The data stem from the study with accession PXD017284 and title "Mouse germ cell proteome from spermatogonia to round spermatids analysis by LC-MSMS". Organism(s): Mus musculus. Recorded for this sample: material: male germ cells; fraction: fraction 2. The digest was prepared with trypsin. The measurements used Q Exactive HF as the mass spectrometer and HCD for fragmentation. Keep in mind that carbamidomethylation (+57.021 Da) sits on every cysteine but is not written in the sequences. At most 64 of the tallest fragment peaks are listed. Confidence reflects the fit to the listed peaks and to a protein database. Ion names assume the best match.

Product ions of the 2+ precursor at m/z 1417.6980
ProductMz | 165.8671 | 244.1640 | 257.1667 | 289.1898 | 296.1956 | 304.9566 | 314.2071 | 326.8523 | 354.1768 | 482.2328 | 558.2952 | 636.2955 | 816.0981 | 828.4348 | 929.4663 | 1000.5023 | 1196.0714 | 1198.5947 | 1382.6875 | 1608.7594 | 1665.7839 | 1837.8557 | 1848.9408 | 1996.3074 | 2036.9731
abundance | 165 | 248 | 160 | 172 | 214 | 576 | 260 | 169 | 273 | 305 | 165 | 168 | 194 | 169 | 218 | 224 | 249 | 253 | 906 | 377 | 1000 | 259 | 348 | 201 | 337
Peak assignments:
mz,ion
244.16,y2
296.20,b3-H2O
314.21,b3
354.18,internal PGAQ
482.23,internal PGAQGA
558.30,y5
828.43,y8
929.47,y9
1198.59,y12
1382.69,y14
1608.76,y16
1665.78,y17
2036.97,y22
Ranking:
#1 LLSMPGAQGAATAGPEPSPATTAAQEGQPK: 90%
Calculated mass: 2833.3916 Da | Mass error: -3.6 ppm | Intensity explained: 62% | Bond coverage: 10 of 29 | Source protein: Histone-lysine N-methyltransferase EHMT2 (Ehmt2, Q9Z148) | Measured neutral mass: 2833.381 Da | Order taken from the database: L1-S3, M4-Q8, G9-A13, P15-E16, P17-S18, P19-T21, A23-Q25, E26-Q28, P29-K30